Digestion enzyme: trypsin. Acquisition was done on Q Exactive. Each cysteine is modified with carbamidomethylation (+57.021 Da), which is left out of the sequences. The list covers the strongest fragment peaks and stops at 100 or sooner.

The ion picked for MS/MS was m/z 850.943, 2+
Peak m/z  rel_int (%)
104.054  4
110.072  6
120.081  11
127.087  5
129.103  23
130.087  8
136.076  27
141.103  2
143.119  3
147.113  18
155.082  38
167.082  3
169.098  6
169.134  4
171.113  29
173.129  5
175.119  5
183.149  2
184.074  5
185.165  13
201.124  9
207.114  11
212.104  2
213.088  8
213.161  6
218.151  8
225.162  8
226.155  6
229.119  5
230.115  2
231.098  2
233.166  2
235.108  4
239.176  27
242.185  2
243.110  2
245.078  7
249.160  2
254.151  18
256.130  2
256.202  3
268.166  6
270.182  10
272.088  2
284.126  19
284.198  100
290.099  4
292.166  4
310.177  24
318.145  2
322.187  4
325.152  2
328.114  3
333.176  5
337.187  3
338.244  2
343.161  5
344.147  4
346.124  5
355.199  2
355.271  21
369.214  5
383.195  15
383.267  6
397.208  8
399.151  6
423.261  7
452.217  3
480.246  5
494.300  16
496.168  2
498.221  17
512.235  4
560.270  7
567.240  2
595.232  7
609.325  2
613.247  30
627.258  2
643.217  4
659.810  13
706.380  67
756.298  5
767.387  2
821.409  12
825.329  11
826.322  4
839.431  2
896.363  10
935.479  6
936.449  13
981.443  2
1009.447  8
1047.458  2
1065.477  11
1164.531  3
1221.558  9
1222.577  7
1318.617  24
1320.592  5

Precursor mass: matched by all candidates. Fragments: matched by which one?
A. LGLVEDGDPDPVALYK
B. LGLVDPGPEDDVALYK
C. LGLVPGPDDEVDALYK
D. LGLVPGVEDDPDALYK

D (LGLVPGVEDDPDALYK). Matched b and y ions per candidate: 9 for A, 9 for B, 12 for C and 15 for D.

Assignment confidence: near certain
Peak assignments:
127.087 internal-PG-CO
129.103 y1-H2O
130.087 y1-NH3
136.076 imm Y
143.119 a2
147.113 y1
155.082 internal-PG
171.113 b2
185.165 internal-LV-CO
201.124 internal-VE-CO
213.088 internal-DP
213.161 internal-LV
229.119 internal-VE
245.078 internal-ED
254.151 internal-VPG
256.202 a3
270.182 internal-GLV
284.126 internal-PDA
284.198 b3
292.166 y2-H2O
310.177 y2
328.114 internal-DDP
344.147 internal-VED
355.271 a4
383.195 internal-PGVE
383.267 b4
397.208 internal-PDAL
399.151 internal-DPDA
423.261 y3
494.300 y4
498.221 internal-PGVED
560.270 internal-PDALY
609.325 y5
613.247 internal-PGVEDD
659.810 y12^2
706.380 y6
821.409 y7
1047.458 y9-H2O
1065.477 y9
1164.531 y10
1221.558 y11
1318.617 y12